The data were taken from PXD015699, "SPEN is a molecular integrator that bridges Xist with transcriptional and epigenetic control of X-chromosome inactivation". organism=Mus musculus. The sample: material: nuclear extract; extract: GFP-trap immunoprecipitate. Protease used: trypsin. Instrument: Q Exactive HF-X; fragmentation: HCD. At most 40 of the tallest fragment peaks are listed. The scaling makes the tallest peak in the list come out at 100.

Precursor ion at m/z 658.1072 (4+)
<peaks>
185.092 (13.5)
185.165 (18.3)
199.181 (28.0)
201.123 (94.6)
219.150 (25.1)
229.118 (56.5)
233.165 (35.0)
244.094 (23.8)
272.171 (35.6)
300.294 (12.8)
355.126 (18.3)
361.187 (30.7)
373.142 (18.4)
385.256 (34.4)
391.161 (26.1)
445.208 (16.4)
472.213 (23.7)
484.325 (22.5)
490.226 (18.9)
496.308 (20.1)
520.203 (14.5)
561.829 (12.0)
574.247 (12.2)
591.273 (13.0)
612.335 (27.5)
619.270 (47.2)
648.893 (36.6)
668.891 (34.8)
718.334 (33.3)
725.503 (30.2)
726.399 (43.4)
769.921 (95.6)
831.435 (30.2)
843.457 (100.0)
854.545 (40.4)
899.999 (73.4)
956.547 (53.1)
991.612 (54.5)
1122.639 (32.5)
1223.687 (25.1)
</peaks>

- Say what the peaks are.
  272.171 y2, 385.256 y3, 484.325 y4, 725.503 y6, 854.545 y7, 991.612 y8, 496.308 y8++, 1122.639 y9, 561.829 y9++, 1223.687 y10, 668.891 y11++, 726.399 y12++, 769.921 y13++, 843.457 y14++, 899.999 y15++, 956.547 y16++, 229.118 b2, 619.270 b5, 718.334 b6, 831.435 b7, 201.123 a2, 591.273 a5, 244.094 EN internal, 361.187 NFV internal, 391.161 ENF internal, 490.226 ENFV internal, 520.203 EENF internal

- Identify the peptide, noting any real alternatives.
  VEENFVILFSDLTMHELKVLPR
Probability correct: 99%

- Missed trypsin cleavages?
  Missed sites: 1, after K18.

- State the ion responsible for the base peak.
  What appears at m/z 843.457 is y14++, namely the last 14 residues (FSDLTMHELKVLPR), charge 2+.

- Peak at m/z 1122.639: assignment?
  The ion y9 gives the peak at m/z 1122.639; it corresponds to the last 9 residues (MHELKVLPR), charge 1+.

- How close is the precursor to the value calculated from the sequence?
  +0.4 ppm, based on a calculated m/z of 658.1069.